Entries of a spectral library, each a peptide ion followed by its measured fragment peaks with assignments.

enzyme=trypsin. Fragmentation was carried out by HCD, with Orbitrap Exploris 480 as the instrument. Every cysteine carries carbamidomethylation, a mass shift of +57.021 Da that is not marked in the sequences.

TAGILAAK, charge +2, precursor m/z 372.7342
120.082;2.69,
129.103;10.47 [y1-18],
130.087;4.72 [y1-17],
136.076;13.61,
141.102;4.01,
143.118;5.41,
145.097;69.63 [a2],
147.113;11.43 [y1],
155.118;2.83,
158.093;4.79,
171.114;4.38,
173.092;19.54 [b2],
175.119;37.13,
183.113;10.08,
185.129;2.50,
185.166;5.23,
187.145;3.67,
199.181;4.40,
200.138;5.97 [y2-18],
211.107;6.99,
213.160;2.79,
215.139;3.31,
218.150;11.09 [y2],
227.176;3.15,
228.135;8.51,
228.990;3.87,
230.114;4.82 [b3],
242.151;5.31 [int. AGI],
243.134;2.33,
244.093;7.89,
244.165;5.73,
246.124;2.76,
247.108;4.09,
257.162;8.16,
274.188;15.17,
284.197;10.93 [int. GIL],
288.204;5.11,
289.185;11.10 [y3],
298.656;3.61,
312.157;2.51,
313.186;5.88,
340.153;4.36,
355.234;8.59 [int. AGIL],
357.178;7.26,
363.194;8.69,
370.246;4.06,
387.272;19.23,
398.278;2.97,
402.273;12.12 [y4],
425.240;3.35,
451.266;5.62,
452.271;8.47,
498.305;5.22,
515.357;3.35 [y5],
516.314;42.68,
529.334;2.94,
531.285;2.68,
572.377;32.37 [y6],
595.319;4.17,
596.306;4.19,
613.332;30.35,
630.358;100.00,
632.375;5.79,
643.413;11.29 [y7]
Probability correct: 0.99

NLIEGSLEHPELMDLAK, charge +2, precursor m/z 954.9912
120.081;46.34,
129.102;46.29 [y1-18],
130.086;17.81 [y1-17],
136.076;59.29,
147.113;34.69 [y1],
158.092;10.00,
173.129;11.98,
175.119;68.15,
183.112;13.53,
185.165;16.02,
199.108;10.25,
199.180;10.74,
200.139;100.00 [a2],
201.123;14.87 [y2-17],
213.159;11.73,
215.139;11.90 [int. IE-28],
217.118;55.02,
218.149;19.25 [y2],
228.134;87.43 [b2],
228.960;20.19,
228.991;52.09,
243.134;10.71 [int. IE],
249.158;16.90,
288.203;9.57,
300.156;14.43 [int. IEG],
331.233;12.96 [y3],
333.186;19.02,
341.219;39.09 [b3],
496.250;17.56,
577.302;11.13 [y5],
680.359;13.07,
720.364;11.37 [y13^2],
728.361;11.18,
738.378;66.23,
768.440;82.16,
769.434;21.59,
836.404;10.74,
841.427;33.57 [y15^2],
845.430;10.18,
910.423;19.09,
911.405;27.97,
916.479;74.13 [y8],
936.466;25.35,
937.456;60.65,
938.434;19.92,
945.971;12.39 [parent-18^2],
958.498;10.72,
993.486;16.43 [b9],
1053.542;28.23 [y9],
1105.550;9.67,
1140.590;9.73,
1182.568;19.86 [y10],
1238.542;11.35,
1239.608;11.21,
1240.618;14.63,
1295.636;12.95,
1351.646;15.84,
1382.695;15.27 [y12],
1439.710;32.46 [y13],
1550.753;12.91 [y14-18],
1568.760;39.07 [y14],
1578.740;23.25 [b14],
1591.842;12.59,
1681.831;17.38 [y15]
Probability correct: 0.99

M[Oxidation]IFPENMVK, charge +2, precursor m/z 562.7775
120.081;64.57 [imm F],
129.102;31.51 [y1-18],
130.086;12.24 [y1-17],
136.076;75.74,
143.118;5.65,
147.113;21.65 [y1],
159.093;5.31,
169.133;20.94,
175.119;19.23,
183.113;7.64,
185.165;5.83,
187.145;5.29,
191.118;9.24,
193.098;4.98,
197.129;8.03 [b2-64],
201.124;6.90,
203.103;8.42,
215.139;12.77,
219.113;8.83,
221.128;5.26,
228.987;11.15,
233.132;60.36 [a2],
234.143;8.39,
237.123;100.00,
249.160;17.56,
261.127;13.71 [b2],
265.118;33.40,
269.161;10.49,
270.141;13.44,
277.119;6.74,
302.150;4.97,
341.143;9.12 [int. PEN],
344.195;7.35 [b3-64],
345.168;5.59,
359.184;5.93 [y6^2],
408.197;7.47 [b3],
457.250;6.94,
458.310;13.31,
472.184;8.56 [int. PENM],
491.262;5.05 [y4],
543.258;7.26,
545.294;6.44,
573.338;7.42,
644.379;14.17,
645.379;15.42,
679.334;5.93,
717.360;35.25 [y6],
745.422;27.95,
746.422;59.32,
792.365;6.14,
807.436;5.94,
808.441;19.56,
809.419;6.12,
826.396;7.56,
858.506;18.05,
859.506;61.19,
864.431;23.91 [y7],
866.450;6.28,
913.486;5.60,
921.517;9.34,
980.559;7.05,
987.501;8.12,
990.562;5.26,
1008.551;12.77
Probability correct: 0.99

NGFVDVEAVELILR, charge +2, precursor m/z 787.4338
120.070;4.07,
120.081;100.00 [imm F],
129.102;36.30,
136.077;6.55,
158.092;3.66 [y1-17],
172.072;7.24 [b2],
175.119;9.91 [y1],
185.166;4.65,
201.124;3.64,
228.135;4.67,
228.964;15.41,
228.997;13.84,
231.114;4.08,
233.166;10.80,
244.093;8.31,
248.140;5.85,
251.103;6.97,
261.161;6.78,
263.102;10.49,
270.109;9.95,
319.141;15.54 [b3],
346.185;8.08,
355.198;7.34,
372.193;3.99,
383.194;11.78,
391.161;9.84,
447.231;16.71,
454.265;3.91,
482.262;16.65,
577.276;3.66,
594.297;20.53,
610.357;8.56,
676.295;9.15,
691.322;8.54,
708.343;55.76,
723.451;4.01,
789.373;15.28,
813.519;5.82 [y7],
821.427;30.79,
872.522;9.48,
888.450;21.24,
896.443;3.72,
942.569;10.19 [y8],
943.559;6.79,
968.495;19.93,
985.588;5.22,
1001.528;8.49,
1002.544;9.10,
1041.618;5.75 [y9],
1068.483;6.35,
1079.534;6.43,
1080.538;9.58,
1096.552;5.61,
1097.554;8.37,
1114.620;5.08,
1115.624;5.50,
1156.660;18.27 [y10],
1167.540;6.46,
1185.671;5.28,
1211.584;9.55,
1212.586;11.16,
1255.726;8.67 [y11],
1358.659;6.01,
1359.665;10.33
Probability correct: 0.99

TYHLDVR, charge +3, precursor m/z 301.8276
120.081;2.39,
129.102;9.42,
136.076;17.88 [imm Y],
138.066;2.55,
147.114;1.85,
158.093;4.09 [y1-17],
161.943;8.25,
166.061;12.79,
169.134;1.67,
175.072;1.31,
175.119;25.56 [y1],
179.954;2.25,
185.166;4.14,
192.587;1.50 [b3-18^2],
213.742;1.57,
223.156;4.43 [int. HL-28],
223.914;5.29,
223.943;51.81,
228.112;4.37,
228.972;5.26,
237.124;2.70 [a2],
251.150;4.31 [int. HL],
257.162;4.62 [y2-17],
260.193;1.56,
271.177;1.71,
273.134;13.12,
274.147;3.31,
274.155;1.54,
274.187;100.00 [y2],
274.226;3.45,
284.102;13.17,
284.175;1.43,
288.203;9.41,
295.828;1.57 [parent-18^3],
299.114;5.04,
320.135;3.00,
320.182;56.84 [y5^2],
320.724;1.78,
327.110;3.62,
348.169;5.15,
366.178;12.37 [int. HLD],
377.227;2.42,
384.694;2.08,
386.226;2.86,
389.208;14.38 [y3],
392.708;2.48 [y6-18^2],
394.739;3.38,
401.289;2.24,
401.715;14.42 [y6^2],
402.225;7.34,
402.282;2.15,
409.292;1.45,
414.213;2.81 [int. YHL],
414.706;1.95,
488.318;1.75,
502.295;33.50 [y4],
529.240;8.95 [int. YHLD],
531.337;1.97,
555.213;1.46,
582.950;1.46,
639.361;7.09 [y5],
660.374;6.30,
827.447;1.41
Probability correct: 0.99

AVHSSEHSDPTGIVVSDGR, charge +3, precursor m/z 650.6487
129.102;21.23,
136.076;11.30,
143.082;9.50,
143.118;30.84 [a2],
147.113;26.26,
171.113;13.61 [b2],
175.119;10.13 [y1],
199.180;16.90,
227.176;24.50,
232.140;57.14 [y2],
250.119;23.11,
256.130;9.21 [int. PTG],
278.114;11.95,
290.161;7.94 [b3-18],
301.130;20.36,
308.172;23.98 [b3],
310.176;94.98,
324.119;10.68,
341.219;96.73,
374.672;9.42 [b7^2],
381.643;16.02,
390.649;43.26,
391.144;9.54,
407.192;29.05,
424.219;100.00,
425.208;12.86,
434.199;27.71 [y4],
441.173;10.05 [int. HSSE],
459.190;8.42,
466.695;11.16 [b9-18^2],
475.701;51.24 [b9^2],
476.291;32.85,
500.775;11.96 [y10^2],
504.280;26.93,
518.209;10.73,
522.255;16.23,
533.268;57.30 [y5],
537.303;25.50,
565.748;12.65 [b11-18^2],
574.753;8.62 [b11^2],
594.260;20.29 [b12-18^2],
603.263;30.16 [b12^2],
611.286;8.09,
632.338;86.52 [y6],
633.277;79.07,
643.230;16.56,
645.802;7.60,
659.801;7.56 [b13^2],
689.359;13.59,
745.418;14.84 [y7],
780.291;21.47,
788.424;11.73,
802.441;51.79 [y8],
821.888;10.17 [y16^2],
890.419;10.13 [y17^2],
903.489;23.07 [y9],
950.397;29.29 [b9],
974.485;12.45,
982.528;8.15 [y10-18],
1000.540;84.77 [y10],
1088.528;9.12,
1115.584;8.87,
1202.606;8.49 [y12],
1205.511;8.99 [b12]
Probability correct: 0.99